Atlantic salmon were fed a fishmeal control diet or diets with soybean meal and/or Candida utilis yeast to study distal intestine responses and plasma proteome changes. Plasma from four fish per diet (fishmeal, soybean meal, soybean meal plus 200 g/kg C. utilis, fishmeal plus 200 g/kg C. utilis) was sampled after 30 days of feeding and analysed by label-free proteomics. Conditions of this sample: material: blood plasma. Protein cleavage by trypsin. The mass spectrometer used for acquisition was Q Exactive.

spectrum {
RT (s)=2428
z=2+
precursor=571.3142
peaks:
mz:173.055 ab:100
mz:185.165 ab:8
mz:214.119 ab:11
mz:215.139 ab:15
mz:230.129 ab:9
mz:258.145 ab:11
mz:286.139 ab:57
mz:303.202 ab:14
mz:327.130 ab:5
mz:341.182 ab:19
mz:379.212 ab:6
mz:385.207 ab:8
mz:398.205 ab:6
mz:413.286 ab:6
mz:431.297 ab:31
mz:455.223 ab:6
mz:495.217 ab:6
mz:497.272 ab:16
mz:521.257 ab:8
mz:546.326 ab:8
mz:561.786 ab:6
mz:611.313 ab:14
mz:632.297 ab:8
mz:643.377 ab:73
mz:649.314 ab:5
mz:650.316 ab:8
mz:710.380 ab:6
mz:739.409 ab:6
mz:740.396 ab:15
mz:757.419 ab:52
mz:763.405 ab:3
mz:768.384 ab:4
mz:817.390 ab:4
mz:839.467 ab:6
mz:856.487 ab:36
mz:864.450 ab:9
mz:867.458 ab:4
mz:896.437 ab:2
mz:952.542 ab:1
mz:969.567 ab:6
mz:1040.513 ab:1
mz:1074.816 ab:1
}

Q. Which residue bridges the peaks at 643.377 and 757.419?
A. That is a gap of 114.042, so it matches asparagine (N) (residue mass 114.043).

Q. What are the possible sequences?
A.
1. [Carbamyl]-EIVNPDKGVK	90%

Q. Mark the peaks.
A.
m/z 303.202: y3+
m/z 431.297: y4+
m/z 546.326: y5+
m/z 643.377: y6+
m/z 757.419: y7+
m/z 379.212: y7++
m/z 856.487: y8+
m/z 969.567: y9+
m/z 173.055: b1+
m/z 286.139: b2+
m/z 385.207: b3+
m/z 896.437: b8+
m/z 413.286: y4-H2O+
m/z 739.409: y7-H2O+
m/z 740.396: y7-NH3+
m/z 839.467: y8-NH3+
m/z 952.542: y9-NH3+
m/z 258.145: a2+
m/z 214.119: int(VN)
m/z 327.130: int(NPD)
m/z 341.182: int(PDK)
m/z 398.205: int(PDKG)
m/z 455.223: int(NPDK)
m/z 497.272: int(PDKGV)